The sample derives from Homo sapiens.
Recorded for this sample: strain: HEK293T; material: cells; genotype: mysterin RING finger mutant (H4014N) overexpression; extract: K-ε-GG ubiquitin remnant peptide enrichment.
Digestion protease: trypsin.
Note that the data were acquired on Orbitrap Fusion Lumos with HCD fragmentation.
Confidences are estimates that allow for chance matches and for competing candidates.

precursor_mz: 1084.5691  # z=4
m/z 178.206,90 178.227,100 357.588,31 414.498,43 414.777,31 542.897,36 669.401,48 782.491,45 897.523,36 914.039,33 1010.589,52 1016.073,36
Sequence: FDDLENLNSLAK[GG]TSLDLGMIPNDVQGPSLLIDLPVVAQR
Probability correct: 60%
Precursor neutral mass: 4334.247 Da
Annotation:
1010.59 → y9
669.40 → y6
782.49 → y7
897.52 → y8
1016.07 → y19++